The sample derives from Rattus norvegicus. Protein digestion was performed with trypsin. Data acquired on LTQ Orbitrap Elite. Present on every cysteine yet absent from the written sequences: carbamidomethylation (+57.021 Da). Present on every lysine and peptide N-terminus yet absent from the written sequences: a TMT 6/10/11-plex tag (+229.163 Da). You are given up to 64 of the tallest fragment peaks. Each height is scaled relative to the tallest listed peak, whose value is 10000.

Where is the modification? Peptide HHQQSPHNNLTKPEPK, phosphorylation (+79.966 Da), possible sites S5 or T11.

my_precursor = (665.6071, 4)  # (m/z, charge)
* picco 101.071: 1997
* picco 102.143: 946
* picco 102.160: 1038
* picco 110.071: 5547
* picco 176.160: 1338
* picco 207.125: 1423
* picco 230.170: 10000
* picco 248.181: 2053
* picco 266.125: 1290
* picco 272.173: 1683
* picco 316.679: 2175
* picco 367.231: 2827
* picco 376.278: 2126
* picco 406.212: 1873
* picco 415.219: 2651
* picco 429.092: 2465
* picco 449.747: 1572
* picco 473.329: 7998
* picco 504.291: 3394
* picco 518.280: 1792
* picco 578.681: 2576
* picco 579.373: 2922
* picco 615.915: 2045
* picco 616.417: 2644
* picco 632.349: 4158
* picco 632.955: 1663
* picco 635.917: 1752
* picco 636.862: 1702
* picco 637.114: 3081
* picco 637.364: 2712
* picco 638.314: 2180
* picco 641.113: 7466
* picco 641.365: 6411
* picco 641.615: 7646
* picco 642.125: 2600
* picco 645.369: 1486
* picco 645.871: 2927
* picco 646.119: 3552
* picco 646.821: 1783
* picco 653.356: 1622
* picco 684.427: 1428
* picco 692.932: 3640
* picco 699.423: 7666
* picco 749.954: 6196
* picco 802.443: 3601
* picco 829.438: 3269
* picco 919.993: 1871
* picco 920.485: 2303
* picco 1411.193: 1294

The residue carrying it is S5: HHQQS(ph)PHNNLTKPEPK. For y6^2+ at 579.373, y8^2+ at 692.932 and y9^2+ at 749.954, S5 gives a match and placement on T11 gives none.

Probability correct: 99%
What each peak is: [(101.071, "immonium Q"), (110.071, "immonium H"), (230.170, "intact tag"), (266.125, "int. HQ"), (316.679, "b3^2+"), (367.231, "b1"), (376.278, "y1"), (415.219, "b5-H3PO4^2+"), (473.329, "y2"), (504.291, "b2"), (579.373, "y6^2+"), (632.349, "b3"), (635.917, "y7^2+"), (641.113, "parent-H3PO4^4+"), (641.365, "parent-H3PO4^4+ isotope"), (641.615, "parent-H3PO4^4+ 2nd isotope"), (684.427, "y8-NH3^2+"), (692.932, "y8^2+"), (699.423, "y4"), (749.954, "y9^2+"), (829.438, "b5-H3PO4")]